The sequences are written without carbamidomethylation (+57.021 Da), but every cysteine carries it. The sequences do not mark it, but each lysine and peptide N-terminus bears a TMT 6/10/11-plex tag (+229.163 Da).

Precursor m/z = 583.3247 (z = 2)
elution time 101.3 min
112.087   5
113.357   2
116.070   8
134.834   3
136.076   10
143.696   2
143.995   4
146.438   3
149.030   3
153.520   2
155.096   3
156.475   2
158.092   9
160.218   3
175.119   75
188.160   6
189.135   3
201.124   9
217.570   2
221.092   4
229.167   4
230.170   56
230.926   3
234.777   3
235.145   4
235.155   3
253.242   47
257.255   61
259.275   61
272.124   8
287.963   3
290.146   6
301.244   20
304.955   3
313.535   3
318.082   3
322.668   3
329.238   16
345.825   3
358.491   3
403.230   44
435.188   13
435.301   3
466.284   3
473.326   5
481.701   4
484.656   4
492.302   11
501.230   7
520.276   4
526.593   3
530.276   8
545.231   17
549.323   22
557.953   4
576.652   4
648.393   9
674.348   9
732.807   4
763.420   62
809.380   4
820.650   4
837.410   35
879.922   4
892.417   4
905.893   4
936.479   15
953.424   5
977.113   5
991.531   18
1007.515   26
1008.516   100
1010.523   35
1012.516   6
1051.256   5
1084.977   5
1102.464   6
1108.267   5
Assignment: VYGVDIDR (99%)
PTMs: only the fixed ones | Monoisotopic mass: 1164.6342 Da | Error: +0.6 ppm | Matched intensity: 44% | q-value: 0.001 | Order not fixed by the main ion series: none
Peak annotations: imm(R-NH3) = 112.09; imm(Y) = 136.08; y1-NH3+ = 158.09; y1+ = 175.12; intact tag = 230.17; int GVD = 272.12; y2+ = 290.15; a1+ = 301.24; b1+ = 329.24; y3+ = 403.23; int YGVD = 435.19; b2+ = 492.30; y4-NH3+ = 501.23; b3+ = 549.32; b4+ = 648.39; y6+ = 674.35; b5+ = 763.42; y7+ = 837.41; b7+ = 991.53

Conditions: The sample was obtained from Mytilus galloprovincialis. Experimental condition: run type: fraction series; material: gills; mixed conditions: control, solvent control (acetone) and TDCPP 10 µg/L at 7 and 28 days; extract: high pH reversed-phase peptide fraction; fraction: fraction 2. The proteins were cleaved with trypsin. Recorded on LTQ Orbitrap Elite.